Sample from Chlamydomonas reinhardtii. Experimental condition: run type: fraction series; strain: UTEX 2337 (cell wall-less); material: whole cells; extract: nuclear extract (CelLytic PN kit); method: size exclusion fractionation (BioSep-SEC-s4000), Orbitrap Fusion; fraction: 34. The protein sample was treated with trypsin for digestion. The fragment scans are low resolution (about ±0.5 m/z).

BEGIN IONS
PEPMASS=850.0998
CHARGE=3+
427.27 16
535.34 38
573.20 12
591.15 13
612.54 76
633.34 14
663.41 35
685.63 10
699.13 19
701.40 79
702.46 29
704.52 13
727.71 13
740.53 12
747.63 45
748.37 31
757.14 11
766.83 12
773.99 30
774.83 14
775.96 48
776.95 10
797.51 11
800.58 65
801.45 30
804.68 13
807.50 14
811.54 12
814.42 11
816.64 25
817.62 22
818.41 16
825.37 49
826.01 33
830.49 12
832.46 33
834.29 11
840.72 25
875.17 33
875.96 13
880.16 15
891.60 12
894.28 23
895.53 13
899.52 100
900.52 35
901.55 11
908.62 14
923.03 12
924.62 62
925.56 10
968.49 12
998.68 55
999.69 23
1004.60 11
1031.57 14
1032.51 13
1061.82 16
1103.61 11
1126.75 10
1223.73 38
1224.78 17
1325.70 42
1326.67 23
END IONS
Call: KAGVAPAAGDGGGGGSDPGAVVVPAAVSEK, fairly confident, 90%
Mods: none; Monoisotopic mass: 2547.2929 Da; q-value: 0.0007; Source protein: RAP domain-containing protein (CHLRE_15g638550v5, A0A2K3CWS9); Precursor neutral mass: 2547.278 Da; Order taken from the database: K1-A5, P6-G11, G12-D17, P24-K30
Annotated peaks:
- b5, 427.27
- y11 2+, 535.34
- y13 2+, 612.54
- b17 2+, 663.41
- y7, 701.40
- y7 isotope, 702.46
- b19 2+, 740.53
- b20 2+, 775.96
- y8, 800.58
- y8 isotope, 801.45
- b21-H2O 2+, 816.64
- b21 2+, 825.37
- b22 2+, 875.17
- b11, 895.53
- y9, 899.52
- y9 isotope, 900.52
- b23 2+, 924.62
- y10, 998.68
- y10 isotope, 999.69
- y25 2+, 1061.82
- y12, 1126.75
- y13, 1223.73
- y13 isotope, 1224.78
- b17, 1325.70
- b17 isotope, 1326.67